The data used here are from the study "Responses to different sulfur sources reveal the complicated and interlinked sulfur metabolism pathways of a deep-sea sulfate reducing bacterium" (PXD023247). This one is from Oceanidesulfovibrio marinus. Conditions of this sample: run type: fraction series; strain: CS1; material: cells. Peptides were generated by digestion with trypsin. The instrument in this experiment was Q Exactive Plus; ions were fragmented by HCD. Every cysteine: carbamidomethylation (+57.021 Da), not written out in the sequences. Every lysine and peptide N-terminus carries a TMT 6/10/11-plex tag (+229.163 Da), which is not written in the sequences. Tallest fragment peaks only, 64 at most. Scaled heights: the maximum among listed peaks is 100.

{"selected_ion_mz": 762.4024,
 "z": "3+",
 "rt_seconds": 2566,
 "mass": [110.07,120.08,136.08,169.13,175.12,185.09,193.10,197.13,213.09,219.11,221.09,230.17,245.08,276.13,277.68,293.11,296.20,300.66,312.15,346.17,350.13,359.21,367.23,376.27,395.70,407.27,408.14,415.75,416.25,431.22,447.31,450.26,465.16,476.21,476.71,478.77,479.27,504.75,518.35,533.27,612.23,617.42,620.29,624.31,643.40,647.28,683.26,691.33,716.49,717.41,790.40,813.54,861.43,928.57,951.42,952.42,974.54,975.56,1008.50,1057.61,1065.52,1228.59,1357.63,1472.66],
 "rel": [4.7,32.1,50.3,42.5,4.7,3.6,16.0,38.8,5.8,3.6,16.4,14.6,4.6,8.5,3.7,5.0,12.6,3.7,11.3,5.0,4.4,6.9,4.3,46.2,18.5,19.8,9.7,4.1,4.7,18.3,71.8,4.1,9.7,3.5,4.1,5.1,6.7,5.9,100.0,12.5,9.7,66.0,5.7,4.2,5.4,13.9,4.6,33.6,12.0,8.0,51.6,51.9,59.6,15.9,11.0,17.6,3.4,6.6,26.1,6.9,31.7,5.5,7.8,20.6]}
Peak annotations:
immonium F: 120.08
immonium Y: 136.08
int. PV-CO: 169.13
int. DP-CO: 185.09
int. GY-CO: 193.10
int. PV: 197.13
int. DP: 213.09
int. AF: 219.11
int. GY: 221.09
whole tag: 230.17
int. ED: 245.08
int. AFG: 276.13
int. YE: 293.11
int. PVV: 296.20
int. DPV: 312.15
int. GYE: 350.13
b1: 359.21
int. PVVA: 367.23
y1: 376.27
y6++: 407.27
int. YED: 408.14
y2: 447.31
int. GYED: 465.16
y3: 518.35
y4: 617.42
b3: 620.29
b4: 691.33
y5: 716.49
b5: 790.40
y6: 813.54
b6: 861.43
y7: 928.57
b7: 1008.50
y8: 1057.61
b8: 1065.52
b9: 1228.59
b10: 1357.63
b11: 1472.66
Match: ETCAVAFGYEDPVVAAK, 99%
Mods: only the fixed ones | Theoretical neutral mass: 2284.1815 Da | Precursor mass error: +1.7 ppm | Intensity explained: 83% | Bond coverage: 15 of 16 | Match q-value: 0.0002 | Protein match: Large ribosomal subunit protein uL10 (rplJ, A0ABX6NLF8) | Order not shown by the fragments: T2-C3